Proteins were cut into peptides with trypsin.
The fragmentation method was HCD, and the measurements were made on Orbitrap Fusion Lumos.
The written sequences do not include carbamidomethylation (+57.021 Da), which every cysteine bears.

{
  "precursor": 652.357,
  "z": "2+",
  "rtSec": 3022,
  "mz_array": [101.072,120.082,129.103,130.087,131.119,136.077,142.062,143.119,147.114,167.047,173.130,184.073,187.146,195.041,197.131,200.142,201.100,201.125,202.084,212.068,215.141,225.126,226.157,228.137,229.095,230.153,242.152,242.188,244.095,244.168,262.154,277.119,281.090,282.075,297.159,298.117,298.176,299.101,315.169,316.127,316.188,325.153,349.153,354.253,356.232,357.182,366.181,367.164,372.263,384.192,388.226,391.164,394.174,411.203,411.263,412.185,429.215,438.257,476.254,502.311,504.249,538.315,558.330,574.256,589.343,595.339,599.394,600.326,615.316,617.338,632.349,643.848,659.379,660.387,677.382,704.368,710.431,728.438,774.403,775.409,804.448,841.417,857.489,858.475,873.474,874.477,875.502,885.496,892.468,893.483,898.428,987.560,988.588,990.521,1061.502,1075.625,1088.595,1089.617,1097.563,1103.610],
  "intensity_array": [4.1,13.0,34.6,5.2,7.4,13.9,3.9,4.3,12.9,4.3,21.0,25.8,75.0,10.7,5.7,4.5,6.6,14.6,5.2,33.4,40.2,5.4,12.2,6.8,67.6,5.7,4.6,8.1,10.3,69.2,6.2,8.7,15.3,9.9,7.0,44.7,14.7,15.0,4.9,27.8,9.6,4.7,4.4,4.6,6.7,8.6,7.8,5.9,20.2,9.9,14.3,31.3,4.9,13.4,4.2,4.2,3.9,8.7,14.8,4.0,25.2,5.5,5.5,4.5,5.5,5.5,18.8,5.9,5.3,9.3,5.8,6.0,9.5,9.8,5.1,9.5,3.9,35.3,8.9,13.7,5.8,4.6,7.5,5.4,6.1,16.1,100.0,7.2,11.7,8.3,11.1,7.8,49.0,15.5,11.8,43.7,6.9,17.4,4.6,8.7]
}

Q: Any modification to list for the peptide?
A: No, none.

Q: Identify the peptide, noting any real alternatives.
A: NNSLFENLKPK - secure

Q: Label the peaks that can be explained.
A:
147.114 → y1
244.168 → y2
372.263 → y3
599.394 → y5
728.438 → y6
875.502 → y7
438.257 → y7(2+)
988.588 → y8
1075.625 → y9
538.315 → y9(2+)
595.339 → y10(2+)
229.095 → b2
316.127 → b3
429.215 → b4
129.103 → y1-18
130.087 → y1-17
226.157 → y2-18
354.253 → y3-18
710.431 → y6-18
857.489 → y7-18
858.475 → y7-17
212.068 → b2-17
298.117 → b3-18
299.101 → b3-17
411.203 → b4-18
412.185 → b4-17
201.100 → a2
643.848 → parent-17(2+)
173.130 → int SL-28
184.073 → int NS-18
200.142 → int NL-28
201.125 → int SL
202.084 → int NS
228.137 → int NL
242.188 → int LK
244.095 → int EN
277.119 → int FE
297.159 → int NSL-18
315.169 → int NSL
356.232 → int NLK
357.182 → int ENL
391.164 → int FEN
504.249 → int LFEN
120.082 → F immonium

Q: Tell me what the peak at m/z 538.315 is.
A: Peak m/z 538.315 -> y9(2+): the last 9 residues (SLFENLKPK), charge 2+.

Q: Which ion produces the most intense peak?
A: What appears at m/z 875.502 is y7, namely the last 7 residues (FENLKPK), charge 1+.

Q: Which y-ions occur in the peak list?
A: y1, y2, y3, y5, y6, y7, y8, y9 and y10.